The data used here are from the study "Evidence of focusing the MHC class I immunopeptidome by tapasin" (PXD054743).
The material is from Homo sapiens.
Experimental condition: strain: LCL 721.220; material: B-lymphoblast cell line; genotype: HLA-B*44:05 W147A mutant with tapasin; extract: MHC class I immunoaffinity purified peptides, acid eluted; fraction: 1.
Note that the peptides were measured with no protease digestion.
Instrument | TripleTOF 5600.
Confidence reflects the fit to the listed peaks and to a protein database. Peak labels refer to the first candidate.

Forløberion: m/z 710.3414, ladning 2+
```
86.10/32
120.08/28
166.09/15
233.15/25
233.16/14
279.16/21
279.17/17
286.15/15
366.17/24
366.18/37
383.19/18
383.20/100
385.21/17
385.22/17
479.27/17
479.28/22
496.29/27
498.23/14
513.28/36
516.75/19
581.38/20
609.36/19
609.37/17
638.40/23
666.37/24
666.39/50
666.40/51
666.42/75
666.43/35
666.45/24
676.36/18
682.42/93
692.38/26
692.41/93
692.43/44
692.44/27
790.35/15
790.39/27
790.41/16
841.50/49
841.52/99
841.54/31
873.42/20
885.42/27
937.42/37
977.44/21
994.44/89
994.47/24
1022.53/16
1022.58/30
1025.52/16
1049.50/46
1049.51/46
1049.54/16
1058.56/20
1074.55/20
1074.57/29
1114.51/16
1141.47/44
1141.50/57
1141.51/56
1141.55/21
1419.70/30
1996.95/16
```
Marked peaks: y1 = 166.09; y2 = 279.17; b2 = 286.15; b3 = 385.21; b4 = 513.28; b6 = 790.39; b7 = 937.42; b8 = 994.44; b9 = 1141.51; b7-CH4SO = 873.42; Imm-L/I = 86.10; Imm-F = 120.08
Leading candidate: REVQYNM(ox)GFLF [0.99]
Monoisotopic mass: 1418.6653 Da
Error: +2.1 ppm
Intensity explained: 19%
Protein match: Mitochondrial tRNA methylthiotransferase CDK5RAP1 (CDK5RAP1, Q96SZ6)
Position in protein: 462-472
Taxon: Homo sapiens
Precursor neutral mass: 1418.668 Da
Residues the ladder does not order: R1-E2, Y5-N6